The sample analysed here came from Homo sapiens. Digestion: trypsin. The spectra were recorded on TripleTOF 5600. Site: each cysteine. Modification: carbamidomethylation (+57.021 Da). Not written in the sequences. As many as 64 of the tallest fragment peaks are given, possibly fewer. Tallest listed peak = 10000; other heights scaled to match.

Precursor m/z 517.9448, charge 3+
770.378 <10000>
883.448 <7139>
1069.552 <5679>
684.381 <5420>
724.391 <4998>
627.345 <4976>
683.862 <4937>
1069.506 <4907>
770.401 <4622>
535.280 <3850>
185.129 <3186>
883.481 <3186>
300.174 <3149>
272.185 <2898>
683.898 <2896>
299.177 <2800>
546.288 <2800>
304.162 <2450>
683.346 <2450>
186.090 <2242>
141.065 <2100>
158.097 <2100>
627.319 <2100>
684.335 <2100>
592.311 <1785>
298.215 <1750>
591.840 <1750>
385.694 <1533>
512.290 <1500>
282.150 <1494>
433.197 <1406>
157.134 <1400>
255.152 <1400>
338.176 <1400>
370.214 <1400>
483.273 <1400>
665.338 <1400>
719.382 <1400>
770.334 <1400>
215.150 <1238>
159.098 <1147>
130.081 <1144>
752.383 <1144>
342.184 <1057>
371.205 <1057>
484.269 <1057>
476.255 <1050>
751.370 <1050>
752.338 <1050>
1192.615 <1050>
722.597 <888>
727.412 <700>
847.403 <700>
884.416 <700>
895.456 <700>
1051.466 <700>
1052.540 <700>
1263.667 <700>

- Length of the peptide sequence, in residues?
  Length: 13 residues.

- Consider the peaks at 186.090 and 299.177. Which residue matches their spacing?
  The peaks are 113.087 apart, matching leucine or isoleucine (L/I) with residue mass 113.084.

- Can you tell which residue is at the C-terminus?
  Arginine, symbol R.

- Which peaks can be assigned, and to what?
  y2 304.162; y3 433.197; y4 546.288; y5 683.346; y5^2 342.184; y6 770.378; y6^2 385.694; y7 883.448; y8 1069.552; y8^2 535.280; y10^2 627.345; y12^2 719.382; b2 186.090; b3 299.177; b4 370.214; y5-H2O 665.338; y6-H2O 752.383; b3-NH3 282.150; internal AL-CO 157.134; internal AL 185.129; internal LAL 298.215

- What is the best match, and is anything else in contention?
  {"NALALWLSHLEER": "99%"}